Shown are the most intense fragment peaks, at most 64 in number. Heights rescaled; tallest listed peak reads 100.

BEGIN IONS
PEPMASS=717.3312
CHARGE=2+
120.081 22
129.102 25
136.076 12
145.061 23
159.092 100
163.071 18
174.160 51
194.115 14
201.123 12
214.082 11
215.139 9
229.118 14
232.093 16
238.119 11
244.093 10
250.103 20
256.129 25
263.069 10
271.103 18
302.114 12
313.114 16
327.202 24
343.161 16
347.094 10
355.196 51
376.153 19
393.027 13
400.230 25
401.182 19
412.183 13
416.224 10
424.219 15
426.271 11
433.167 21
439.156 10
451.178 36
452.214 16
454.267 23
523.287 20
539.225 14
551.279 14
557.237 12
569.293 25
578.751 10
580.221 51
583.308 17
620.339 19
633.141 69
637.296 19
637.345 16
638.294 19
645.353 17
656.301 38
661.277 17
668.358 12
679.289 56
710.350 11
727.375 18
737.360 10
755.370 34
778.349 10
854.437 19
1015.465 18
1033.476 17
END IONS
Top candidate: VDWPSAVVEGGSSGS (99%)
Molecular formula: C61H92N16O24 | Mass error: +0.6 ppm | Explained intensity: 54% | Cleavages seen: 7 of 14 | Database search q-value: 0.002 | Observed mass: 1432.648 Da | Specificity: one end was not made by the enzyme | Order not fixed by the main ion series: V1-W3, P4-A6, G10-S12, G14-S15
What each peak is:
  163.07 y2
  250.10 y3
  451.18 y6
  580.22 y7
  679.29 y8
  1033.48 y12
  401.18 b3
  656.30 b6
  755.37 b7
  854.44 b8
  145.06 y2-H2O
  232.09 y3-H2O
  433.17 y6-H2O
  661.28 y8-H2O
  1015.47 y12-H2O
  638.29 b6-H2O
  737.36 b7-H2O
  727.38 a7
  201.12 VE-CO internal
  229.12 VE internal
  238.12 PSA-H2O internal
  244.09 EGG internal
  256.13 PSA internal
  302.11 DW internal
  343.16 VEGG internal
  355.20 PSAV internal
  454.27 PSAVV internal
  583.31 PSAVVE internal
  159.09 W immonium

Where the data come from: enzyme=trypsin. Mass spectrometer used: Q Exactive.